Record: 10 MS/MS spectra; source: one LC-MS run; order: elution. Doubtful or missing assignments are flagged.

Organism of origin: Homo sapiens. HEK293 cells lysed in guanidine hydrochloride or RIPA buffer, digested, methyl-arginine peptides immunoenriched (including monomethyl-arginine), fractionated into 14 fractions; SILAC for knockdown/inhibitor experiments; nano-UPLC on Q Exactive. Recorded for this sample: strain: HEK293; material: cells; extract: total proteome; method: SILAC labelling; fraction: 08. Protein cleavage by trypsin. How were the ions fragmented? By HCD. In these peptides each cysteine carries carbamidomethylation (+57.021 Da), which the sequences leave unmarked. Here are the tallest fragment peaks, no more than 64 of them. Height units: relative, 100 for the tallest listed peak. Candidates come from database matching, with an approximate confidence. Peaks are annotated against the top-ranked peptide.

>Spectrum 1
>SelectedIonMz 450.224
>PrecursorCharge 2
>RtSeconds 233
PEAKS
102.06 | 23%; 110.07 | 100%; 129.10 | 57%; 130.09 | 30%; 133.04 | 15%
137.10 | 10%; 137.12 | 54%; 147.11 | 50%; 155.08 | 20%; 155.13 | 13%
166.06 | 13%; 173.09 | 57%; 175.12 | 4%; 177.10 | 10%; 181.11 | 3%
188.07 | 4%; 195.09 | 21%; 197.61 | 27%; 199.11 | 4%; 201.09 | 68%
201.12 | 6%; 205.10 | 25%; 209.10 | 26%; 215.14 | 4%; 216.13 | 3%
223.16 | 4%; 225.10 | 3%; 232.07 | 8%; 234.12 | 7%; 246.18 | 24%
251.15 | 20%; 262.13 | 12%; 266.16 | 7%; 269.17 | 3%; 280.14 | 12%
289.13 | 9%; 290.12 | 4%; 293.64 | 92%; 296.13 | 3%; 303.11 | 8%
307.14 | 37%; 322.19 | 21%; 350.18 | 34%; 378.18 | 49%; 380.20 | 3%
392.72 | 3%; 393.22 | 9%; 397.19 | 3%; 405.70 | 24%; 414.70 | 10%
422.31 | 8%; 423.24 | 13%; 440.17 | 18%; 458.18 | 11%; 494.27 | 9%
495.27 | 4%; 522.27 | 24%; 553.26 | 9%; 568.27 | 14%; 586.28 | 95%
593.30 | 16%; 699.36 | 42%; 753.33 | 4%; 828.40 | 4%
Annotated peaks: 102.06 -> imm(E), 110.07 -> imm(H), 129.10 -> y1-H2O, 130.09 -> y1-NH3, 133.04 -> imm(C(cam)), 147.11 -> y1, 173.09 -> a2, 181.11 -> internal HA-CO, 201.09 -> b2, 209.10 -> internal HA, 223.16 -> internal IH-CO, 232.07 -> internal AC, 251.15 -> internal IH, 280.14 -> internal HAA, 289.13 -> y2-H2O, 290.12 -> y2-NH3, 293.64 -> y5²⁺, 303.11 -> internal AAC, 307.14 -> y2, 322.19 -> internal IHA, 350.18 -> y6²⁺, 378.18 -> y3, 393.22 -> internal IHAA, 405.70 -> y7-H2O²⁺, 414.70 -> y7²⁺, 440.17 -> internal HAAC, 494.27 -> a5, 522.27 -> b5, 586.28 -> y5, 593.30 -> b6, 699.36 -> y6, 753.33 -> b7, 828.40 -> y7
Best hit: AEIHAACK (99%)
Calculated mass: 898.4331 Da
Backbone bonds with an ion: 6 of 7
Stretches of unproven order: H4-A5

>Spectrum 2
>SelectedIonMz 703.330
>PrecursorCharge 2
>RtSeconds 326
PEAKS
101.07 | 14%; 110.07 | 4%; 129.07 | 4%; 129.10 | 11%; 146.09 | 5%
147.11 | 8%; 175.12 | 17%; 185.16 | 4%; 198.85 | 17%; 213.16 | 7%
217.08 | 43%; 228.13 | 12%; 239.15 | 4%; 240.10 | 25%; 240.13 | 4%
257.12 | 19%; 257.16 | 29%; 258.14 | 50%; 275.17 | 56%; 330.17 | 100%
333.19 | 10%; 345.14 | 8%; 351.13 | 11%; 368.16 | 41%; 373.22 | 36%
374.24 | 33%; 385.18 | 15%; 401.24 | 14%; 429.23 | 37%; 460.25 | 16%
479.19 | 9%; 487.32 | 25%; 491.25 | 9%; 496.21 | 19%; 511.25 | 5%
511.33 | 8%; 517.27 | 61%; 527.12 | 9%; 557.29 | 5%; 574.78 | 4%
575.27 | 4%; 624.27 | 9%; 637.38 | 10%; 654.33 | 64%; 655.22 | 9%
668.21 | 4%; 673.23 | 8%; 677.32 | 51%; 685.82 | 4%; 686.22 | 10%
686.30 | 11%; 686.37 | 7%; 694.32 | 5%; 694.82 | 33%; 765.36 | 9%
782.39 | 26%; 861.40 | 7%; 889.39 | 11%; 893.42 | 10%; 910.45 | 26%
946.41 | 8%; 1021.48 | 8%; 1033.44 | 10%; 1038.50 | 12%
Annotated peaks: 101.07 -> imm(Q), 110.07 -> imm(H), 175.12 -> y1, 240.10 -> b2, 257.12 -> internal QQ, 351.13 -> b3-NH3, 368.16 -> b3, 373.22 -> y3, 385.18 -> internal QQQ, 460.25 -> y4, 479.19 -> b4-NH3, 496.21 -> b4, 511.25 -> y9-NH3²⁺, 517.27 -> y5, 574.78 -> y10-H2O²⁺, 575.27 -> y10-NH3²⁺, 624.27 -> b5, 654.33 -> y6, 694.32 -> parent-H2O²⁺, 694.82 -> parent-NH3²⁺, 765.36 -> y7-NH3, 782.39 -> y7, 861.40 -> a7, 889.39 -> b7, 893.42 -> y8-NH3, 910.45 -> y8, 946.41 -> b8, 1021.48 -> y9-NH3, 1033.44 -> b9, 1038.50 -> y9
Best hit: [Gln->pyro-Glu]-QQQQQQHGSPTR (99%)
Calculated mass: 1404.6494 Da
Backbone bonds with an ion: 9 of 11
Stretches of unproven order: Q1-Q2, P10-T11

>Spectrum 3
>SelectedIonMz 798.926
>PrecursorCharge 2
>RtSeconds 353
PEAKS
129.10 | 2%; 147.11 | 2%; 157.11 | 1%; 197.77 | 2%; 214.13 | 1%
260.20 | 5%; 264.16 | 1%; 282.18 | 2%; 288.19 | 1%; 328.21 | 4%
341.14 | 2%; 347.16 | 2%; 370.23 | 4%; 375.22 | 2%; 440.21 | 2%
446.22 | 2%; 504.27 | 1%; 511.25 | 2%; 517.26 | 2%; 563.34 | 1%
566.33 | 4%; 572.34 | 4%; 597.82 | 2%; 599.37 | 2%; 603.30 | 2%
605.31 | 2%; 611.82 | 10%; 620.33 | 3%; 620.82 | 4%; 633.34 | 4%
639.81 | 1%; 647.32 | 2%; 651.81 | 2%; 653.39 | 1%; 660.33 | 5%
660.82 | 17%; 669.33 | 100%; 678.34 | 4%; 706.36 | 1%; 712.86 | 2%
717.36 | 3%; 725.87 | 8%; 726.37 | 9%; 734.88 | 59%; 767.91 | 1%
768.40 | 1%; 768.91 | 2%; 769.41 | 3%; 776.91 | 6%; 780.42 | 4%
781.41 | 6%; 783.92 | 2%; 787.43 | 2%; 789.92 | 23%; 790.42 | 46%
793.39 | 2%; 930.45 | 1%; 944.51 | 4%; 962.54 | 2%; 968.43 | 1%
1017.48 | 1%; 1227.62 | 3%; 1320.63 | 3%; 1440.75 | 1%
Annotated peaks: 129.10 -> y1-H2O, 147.11 -> y1, 214.13 -> b2, 260.20 -> y2, 370.23 -> b3, 375.22 -> y3, 504.27 -> y4, 563.34 -> b5-NH3, 603.30 -> b11-NH3²⁺, 605.31 -> y5, 611.82 -> b11²⁺, 660.33 -> b12-H2O²⁺, 660.82 -> b12-NH3²⁺, 669.33 -> b12²⁺, 706.36 -> y6, 717.36 -> b13-NH3²⁺, 725.87 -> b13²⁺, 726.37 -> b13²⁺ M+1, 787.43 -> b7-NH3, 789.92 -> parent-H2O²⁺, 790.42 -> parent-NH3²⁺, 793.39 -> y7, 930.45 -> y8, 1017.48 -> y9, 1227.62 -> y11, 1320.63 -> b12-NH3, 1440.75 -> y13
Best hit: RGRPISHSTTEDLK (99%)
Calculated mass: 1595.8380 Da
Backbone bonds with an ion: 12 of 13
Stretches of unproven order: P4-I5

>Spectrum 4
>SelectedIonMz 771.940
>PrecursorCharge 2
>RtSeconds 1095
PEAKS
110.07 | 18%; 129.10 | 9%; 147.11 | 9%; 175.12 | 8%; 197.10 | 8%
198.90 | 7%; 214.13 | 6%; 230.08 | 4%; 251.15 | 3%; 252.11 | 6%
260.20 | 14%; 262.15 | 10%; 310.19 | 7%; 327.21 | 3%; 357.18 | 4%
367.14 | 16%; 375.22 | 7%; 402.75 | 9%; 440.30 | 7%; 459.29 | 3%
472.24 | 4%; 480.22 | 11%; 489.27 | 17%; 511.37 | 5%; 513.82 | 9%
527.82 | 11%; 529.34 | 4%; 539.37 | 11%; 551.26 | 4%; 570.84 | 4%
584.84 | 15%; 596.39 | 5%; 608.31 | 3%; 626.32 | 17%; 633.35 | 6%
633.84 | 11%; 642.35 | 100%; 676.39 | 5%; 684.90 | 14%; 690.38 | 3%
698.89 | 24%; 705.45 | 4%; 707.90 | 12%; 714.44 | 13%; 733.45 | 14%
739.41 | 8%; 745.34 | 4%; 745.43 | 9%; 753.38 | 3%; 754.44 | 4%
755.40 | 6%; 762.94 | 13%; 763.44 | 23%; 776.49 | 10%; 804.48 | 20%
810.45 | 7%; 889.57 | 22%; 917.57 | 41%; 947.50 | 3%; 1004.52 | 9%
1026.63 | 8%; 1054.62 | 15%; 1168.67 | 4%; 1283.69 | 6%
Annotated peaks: 110.07 -> imm(H), 129.10 -> y1-H2O, 147.11 -> y1, 197.10 -> b2-NH3, 214.13 -> b2, 230.08 -> internal ND, 251.15 -> internal LH, 252.11 -> internal HN, 260.20 -> y2, 310.19 -> b3-NH3, 327.21 -> b3, 367.14 -> internal HND, 375.22 -> y3, 402.75 -> b8²⁺, 440.30 -> b4, 459.29 -> b9²⁺, 472.24 -> y4-NH3, 480.22 -> internal LHND, 489.27 -> y4, 511.37 -> a5, 527.82 -> b10²⁺, 539.37 -> b5, 584.84 -> b11²⁺, 596.39 -> b6, 608.31 -> y5-H2O, 626.32 -> y5, 633.35 -> b12-H2O²⁺, 633.84 -> b12-NH3²⁺, 642.35 -> b12²⁺, 690.38 -> b13-NH3²⁺, 698.89 -> b13²⁺, 705.45 -> a7, 733.45 -> b7, 739.41 -> y6, 762.94 -> parent-H2O²⁺, 763.44 -> parent-NH3²⁺, 776.49 -> a8, 804.48 -> b8, 810.45 -> y7, 889.57 -> a9, 917.57 -> b9, 947.50 -> y8, 1004.52 -> y9, 1026.63 -> a10, 1054.62 -> b10, 1168.67 -> b11, 1283.69 -> b12
Best hit: GRILVGHALHNDLK (90%)
Calculated mass: 1541.8790 Da
Backbone bonds with an ion: 12 of 13
Stretches of unproven order: G1-R2

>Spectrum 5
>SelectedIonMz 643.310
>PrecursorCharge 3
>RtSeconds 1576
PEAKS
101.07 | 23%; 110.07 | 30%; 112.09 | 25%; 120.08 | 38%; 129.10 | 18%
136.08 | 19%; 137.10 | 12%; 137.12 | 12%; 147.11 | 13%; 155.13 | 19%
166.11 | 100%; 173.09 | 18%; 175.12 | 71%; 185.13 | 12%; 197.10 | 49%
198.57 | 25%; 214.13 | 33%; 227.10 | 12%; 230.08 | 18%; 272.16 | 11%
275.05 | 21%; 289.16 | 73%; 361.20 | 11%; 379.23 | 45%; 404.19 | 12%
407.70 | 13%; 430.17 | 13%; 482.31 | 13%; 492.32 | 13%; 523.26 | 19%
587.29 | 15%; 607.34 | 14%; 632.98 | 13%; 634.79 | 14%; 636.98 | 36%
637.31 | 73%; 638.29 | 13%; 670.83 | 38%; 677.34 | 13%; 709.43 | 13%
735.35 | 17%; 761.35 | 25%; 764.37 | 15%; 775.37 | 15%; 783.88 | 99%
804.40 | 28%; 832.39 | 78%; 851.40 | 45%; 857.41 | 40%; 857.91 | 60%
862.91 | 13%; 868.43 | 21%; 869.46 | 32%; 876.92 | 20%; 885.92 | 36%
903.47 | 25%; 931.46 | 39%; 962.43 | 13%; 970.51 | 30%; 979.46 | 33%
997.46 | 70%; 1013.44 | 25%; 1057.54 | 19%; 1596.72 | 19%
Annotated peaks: 101.07 -> imm(Q), 112.09 -> imm(R-NH3), 120.08 -> imm(F), 166.11 -> y2²⁺, 175.12 -> y1, 197.10 -> b2-NH3, 214.13 -> b2, 227.10 -> internal PE, 361.20 -> b3, 407.70 -> b8-H2O²⁺, 587.29 -> b5, 636.98 -> parent-H2O³⁺, 637.31 -> parent-NH3³⁺, 670.83 -> y12²⁺, 677.34 -> y5-NH3, 735.35 -> y13²⁺, 761.35 -> b7, 764.37 -> y6-NH3, 775.37 -> y14-NH3²⁺, 783.88 -> y14²⁺, 804.40 -> a8, 832.39 -> b8, 851.40 -> y7-NH3, 857.41 -> y15²⁺, 857.91 -> y15²⁺ M+1, 868.43 -> y7, 876.92 -> b16²⁺, 903.47 -> a9, 931.46 -> b9, 979.46 -> y8-NH3, 1596.72 -> b15
Best hit: GRFPESSAVQSSSFERR isolated at M+1 (90%)
Calculated mass: 1925.9344 Da
Backbone bonds with an ion: 10 of 16
Stretches of unproven order: G1-R2, S11-E15

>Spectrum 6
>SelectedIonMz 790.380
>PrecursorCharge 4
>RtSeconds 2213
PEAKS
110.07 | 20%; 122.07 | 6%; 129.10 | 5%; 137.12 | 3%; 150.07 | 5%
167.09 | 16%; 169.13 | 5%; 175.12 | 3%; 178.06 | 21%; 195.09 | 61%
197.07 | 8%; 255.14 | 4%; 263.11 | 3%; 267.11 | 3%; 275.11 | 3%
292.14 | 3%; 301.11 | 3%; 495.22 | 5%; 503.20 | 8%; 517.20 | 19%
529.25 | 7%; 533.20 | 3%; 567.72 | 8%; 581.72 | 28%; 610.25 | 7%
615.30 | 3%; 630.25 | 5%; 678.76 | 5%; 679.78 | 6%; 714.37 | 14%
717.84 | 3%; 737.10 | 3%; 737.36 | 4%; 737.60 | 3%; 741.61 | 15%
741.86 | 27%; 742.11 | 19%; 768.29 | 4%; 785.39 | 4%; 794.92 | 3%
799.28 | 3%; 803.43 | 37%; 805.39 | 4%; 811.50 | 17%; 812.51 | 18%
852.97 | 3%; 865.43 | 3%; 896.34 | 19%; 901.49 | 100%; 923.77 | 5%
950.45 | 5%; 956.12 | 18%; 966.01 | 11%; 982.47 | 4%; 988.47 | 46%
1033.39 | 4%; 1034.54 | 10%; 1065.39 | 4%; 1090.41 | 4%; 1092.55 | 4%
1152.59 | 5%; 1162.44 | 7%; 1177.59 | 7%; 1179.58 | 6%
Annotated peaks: 110.07 -> imm(H), 167.09 -> a2, 175.12 -> y1, 195.09 -> b2, 255.14 -> y2-NH3, 267.11 -> internal HE, 292.14 -> b3, 301.11 -> internal GQD, 495.22 -> internal PPGQD, 529.25 -> y4, 610.25 -> internal PPGQDD, 678.76 -> b14²⁺, 741.61 -> y29⁴⁺, 741.86 -> y29⁴⁺ M+1, 742.11 -> y29⁴⁺ M+2, 785.39 -> y23³⁺, 794.92 -> y15-NH3²⁺, 803.43 -> y15²⁺, 852.97 -> y16²⁺, 901.49 -> y17²⁺, 923.77 -> y27³⁺, 956.12 -> y28³⁺, 966.01 -> y18²⁺, 988.47 -> y29³⁺, 1034.54 -> y19²⁺, 1090.41 -> b12, 1152.59 -> y11, 1177.59 -> y23²⁺
Best hit: GHPPGQDDGGGDHEPVPSLRGPPTTAVPCPR isolated at M+1 (90%)
Calculated mass: 3156.4795 Da
Backbone bonds with an ion: 12 of 30
Stretches of unproven order: G1-H2, G5-D8, G9-D12, P17-R20, G21-V27, P28-P30

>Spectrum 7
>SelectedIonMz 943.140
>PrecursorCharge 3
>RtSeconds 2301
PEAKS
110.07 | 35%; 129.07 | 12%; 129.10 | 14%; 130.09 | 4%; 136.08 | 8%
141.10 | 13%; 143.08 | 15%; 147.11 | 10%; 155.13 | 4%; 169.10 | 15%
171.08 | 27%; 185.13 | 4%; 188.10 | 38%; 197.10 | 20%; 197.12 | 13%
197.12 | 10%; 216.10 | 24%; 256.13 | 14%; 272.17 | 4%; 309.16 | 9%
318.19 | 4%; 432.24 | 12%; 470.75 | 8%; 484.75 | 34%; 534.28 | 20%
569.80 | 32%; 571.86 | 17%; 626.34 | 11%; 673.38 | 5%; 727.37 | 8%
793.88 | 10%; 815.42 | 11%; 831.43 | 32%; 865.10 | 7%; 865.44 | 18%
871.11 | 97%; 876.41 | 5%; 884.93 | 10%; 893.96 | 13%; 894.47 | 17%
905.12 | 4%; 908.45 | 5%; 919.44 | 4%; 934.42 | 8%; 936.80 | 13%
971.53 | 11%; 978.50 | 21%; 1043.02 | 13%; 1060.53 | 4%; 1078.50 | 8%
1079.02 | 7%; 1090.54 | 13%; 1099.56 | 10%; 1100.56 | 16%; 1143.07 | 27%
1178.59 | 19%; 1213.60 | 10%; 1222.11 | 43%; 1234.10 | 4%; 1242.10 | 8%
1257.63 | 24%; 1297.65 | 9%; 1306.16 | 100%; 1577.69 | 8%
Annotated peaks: 129.10 -> y1-H2O, 130.09 -> y1-NH3, 147.11 -> y1, 188.10 -> a2, 216.10 -> b2, 256.13 -> internal PAS, 432.24 -> y4, 871.11 -> y26³⁺, 884.93 -> y17-NH3²⁺, 936.80 -> parent-H2O³⁺, 978.50 -> y19²⁺, 1043.02 -> y20²⁺, 1099.56 -> y21²⁺, 1143.07 -> y22²⁺, 1178.59 -> y23²⁺, 1213.60 -> y24-NH3²⁺, 1222.11 -> y24²⁺, 1257.63 -> y25²⁺, 1297.65 -> y26-NH3²⁺, 1306.16 -> y26²⁺
Best hit: NTPASASLEGLAQTAGRRPSEGNEPSTK isolated at M+1 (90%)
Calculated mass: 2825.3904 Da
Backbone bonds with an ion: 10 of 27
Stretches of unproven order: N1-T2, G10-E24, P25-T27

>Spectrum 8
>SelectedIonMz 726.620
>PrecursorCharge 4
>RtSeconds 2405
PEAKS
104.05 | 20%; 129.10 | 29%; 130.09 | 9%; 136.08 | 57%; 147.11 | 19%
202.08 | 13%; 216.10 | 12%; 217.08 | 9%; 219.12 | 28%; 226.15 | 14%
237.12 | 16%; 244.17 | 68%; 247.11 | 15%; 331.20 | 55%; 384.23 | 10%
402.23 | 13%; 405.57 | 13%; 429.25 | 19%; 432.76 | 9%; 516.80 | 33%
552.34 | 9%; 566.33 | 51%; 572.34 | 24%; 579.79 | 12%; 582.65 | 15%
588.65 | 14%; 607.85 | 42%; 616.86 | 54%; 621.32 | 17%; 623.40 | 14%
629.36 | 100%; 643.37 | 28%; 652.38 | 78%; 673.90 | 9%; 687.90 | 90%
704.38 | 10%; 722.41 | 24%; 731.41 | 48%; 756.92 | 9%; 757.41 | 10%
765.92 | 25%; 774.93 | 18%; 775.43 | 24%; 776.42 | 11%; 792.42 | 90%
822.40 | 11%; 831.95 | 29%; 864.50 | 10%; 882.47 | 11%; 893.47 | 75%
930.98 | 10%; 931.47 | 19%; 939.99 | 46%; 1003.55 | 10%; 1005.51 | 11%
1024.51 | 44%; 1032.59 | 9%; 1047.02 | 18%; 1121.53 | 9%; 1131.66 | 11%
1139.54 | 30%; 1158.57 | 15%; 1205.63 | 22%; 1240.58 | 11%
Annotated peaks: 104.05 -> imm(M), 129.10 -> y1-H2O, 130.09 -> y1-NH3, 136.08 -> imm(Y), 147.11 -> y1, 202.08 -> internal SN, 216.10 -> internal NT, 217.08 -> internal TD, 226.15 -> b2, 244.17 -> y2, 331.20 -> y3, 384.23 -> y4-H2O, 402.23 -> y4, 432.76 -> b8²⁺, 516.80 -> b10²⁺, 566.33 -> b11²⁺, 572.34 -> y6, 588.65 -> b18³⁺, 607.85 -> b12-H2O²⁺, 616.86 -> b12²⁺, 623.40 -> b5, 629.36 -> y7, 643.37 -> b13-H2O²⁺, 652.38 -> b13²⁺, 687.90 -> b14²⁺, 722.41 -> b15-H2O²⁺, 731.41 -> b15²⁺, 765.92 -> b16-H2O²⁺, 774.93 -> b16²⁺, 775.43 -> b16²⁺ M+1, 792.42 -> y8, 831.95 -> b17²⁺, 864.50 -> b8, 882.47 -> b18²⁺, 893.47 -> y9, 930.98 -> b19-H2O²⁺, 931.47 -> b19-NH3²⁺, 939.99 -> b19²⁺, 1005.51 -> b20²⁺, 1024.51 -> y10, 1032.59 -> b10, 1047.02 -> b21-H2O²⁺, 1121.53 -> y11-H2O, 1131.66 -> b11, 1139.54 -> y11, 1240.58 -> y12
Best hit: KPQRIPGSPAVTAASSNTDMTYGGLASPK isolated at M+1 (90%)
Calculated mass: 2901.4655 Da
Backbone bonds with an ion: 21 of 28
Stretches of unproven order: K1-P2, Q3-I5, P6-S8, P9-A10, G24-L25

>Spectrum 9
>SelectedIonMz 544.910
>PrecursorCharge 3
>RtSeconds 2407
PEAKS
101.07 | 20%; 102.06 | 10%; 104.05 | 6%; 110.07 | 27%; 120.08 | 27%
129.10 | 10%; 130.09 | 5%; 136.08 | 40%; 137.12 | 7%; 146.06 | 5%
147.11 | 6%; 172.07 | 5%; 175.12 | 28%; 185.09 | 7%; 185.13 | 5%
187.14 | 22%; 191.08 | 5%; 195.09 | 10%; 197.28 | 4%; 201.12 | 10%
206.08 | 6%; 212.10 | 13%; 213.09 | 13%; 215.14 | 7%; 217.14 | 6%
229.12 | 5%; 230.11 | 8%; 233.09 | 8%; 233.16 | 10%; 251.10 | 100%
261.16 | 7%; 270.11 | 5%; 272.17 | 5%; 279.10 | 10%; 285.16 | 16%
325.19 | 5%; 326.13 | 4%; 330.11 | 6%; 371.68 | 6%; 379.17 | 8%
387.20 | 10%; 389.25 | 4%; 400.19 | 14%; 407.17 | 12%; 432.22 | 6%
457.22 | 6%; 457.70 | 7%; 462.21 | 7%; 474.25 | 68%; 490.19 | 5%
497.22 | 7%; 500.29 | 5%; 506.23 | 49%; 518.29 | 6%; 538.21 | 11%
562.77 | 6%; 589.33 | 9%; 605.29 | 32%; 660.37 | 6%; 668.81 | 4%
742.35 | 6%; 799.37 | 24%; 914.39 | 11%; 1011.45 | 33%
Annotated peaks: 101.07 -> imm(Q), 104.05 -> imm(M), 110.07 -> imm(H), 136.08 -> imm(Y), 175.12 -> y1, 185.09 -> internal PD-CO, 187.14 -> internal TL-CO, 195.09 -> internal GH, 212.10 -> internal QT-H2O, 213.09 -> internal PD, 215.14 -> internal TL, 230.11 -> internal QT, 251.10 -> a2, 270.11 -> internal PDG, 279.10 -> b2, 326.13 -> internal GHM, 371.68 -> y6²⁺, 400.19 -> y7²⁺, 407.17 -> internal PDGH, 457.22 -> y4-NH3, 457.70 -> y8²⁺, 474.25 -> y4, 490.19 -> b4-H2O, 497.22 -> y9-H2O²⁺, 506.23 -> y9²⁺, 538.21 -> internal PDGHM, 562.77 -> y10²⁺, 605.29 -> y5, 668.81 -> y12-NH3²⁺, 742.35 -> y6, 799.37 -> y7, 914.39 -> y8, 1011.45 -> y9
Best hit: DYQTLPDGHMPAMR isolated at M+1 (50%) / DYQ[Deamidated]TLPDGHMPAMR (40%)
Either deamidation, or the instrument picked a heavier isotope.

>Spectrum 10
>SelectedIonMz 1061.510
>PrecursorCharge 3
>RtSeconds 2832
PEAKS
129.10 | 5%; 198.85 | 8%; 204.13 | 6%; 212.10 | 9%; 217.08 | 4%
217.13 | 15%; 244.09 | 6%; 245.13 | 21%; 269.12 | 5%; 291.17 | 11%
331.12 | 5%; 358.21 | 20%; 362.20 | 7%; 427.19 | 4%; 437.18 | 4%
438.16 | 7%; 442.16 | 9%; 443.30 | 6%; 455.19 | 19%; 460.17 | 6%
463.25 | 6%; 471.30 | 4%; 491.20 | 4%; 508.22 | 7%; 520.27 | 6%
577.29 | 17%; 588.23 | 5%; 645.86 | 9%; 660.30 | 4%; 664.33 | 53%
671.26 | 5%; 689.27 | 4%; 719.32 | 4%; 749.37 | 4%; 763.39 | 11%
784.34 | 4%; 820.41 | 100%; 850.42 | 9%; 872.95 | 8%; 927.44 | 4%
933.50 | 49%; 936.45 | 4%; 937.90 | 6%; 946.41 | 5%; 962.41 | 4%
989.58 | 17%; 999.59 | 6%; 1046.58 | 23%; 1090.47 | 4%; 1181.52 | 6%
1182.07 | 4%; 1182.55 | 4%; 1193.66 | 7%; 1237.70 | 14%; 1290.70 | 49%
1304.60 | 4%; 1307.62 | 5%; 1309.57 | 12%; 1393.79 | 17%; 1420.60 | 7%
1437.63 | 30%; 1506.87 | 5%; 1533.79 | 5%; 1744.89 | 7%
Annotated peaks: 129.10 -> y1-H2O, 204.13 -> y2, 212.10 -> internal PN, 217.08 -> internal SE, 217.13 -> internal PF-CO, 244.09 -> b3, 245.13 -> internal PF, 269.12 -> internal PNG, 291.17 -> y3, 331.12 -> b4, 358.21 -> internal PFL, 362.20 -> y4, 442.16 -> b5-H2O, 455.19 -> internal PNGGE, 460.17 -> b5, 463.25 -> y5, 471.30 -> internal PFLI, 508.22 -> internal QNHQ, 520.27 -> y6, 577.29 -> y7, 588.23 -> b6, 645.86 -> y14²⁺, 664.33 -> y8, 671.26 -> b7-H2O, 689.27 -> b7, 719.32 -> b13²⁺, 763.39 -> y9, 784.34 -> b8-H2O, 820.41 -> y10, 872.95 -> y19²⁺, 933.50 -> y11, 937.90 -> b18-NH3²⁺, 946.41 -> b18²⁺, 1046.58 -> y12, 1181.52 -> b11, 1182.07 -> y24-NH3²⁺, 1193.66 -> y13, 1290.70 -> y14, 1309.57 -> b12, 1420.60 -> b13-NH3, 1437.63 -> b13, 1533.79 -> y17, 1744.89 -> y19
Best hit: AGDSEQTLQNHQQPNGGEPFLIGVSGGTASGK isolated at M+1 (90%)
Calculated mass: 3180.5072 Da
Backbone bonds with an ion: 22 of 31
Stretches of unproven order: A1-D3, L8-H11, P14-N15, G16-E18, G31-K32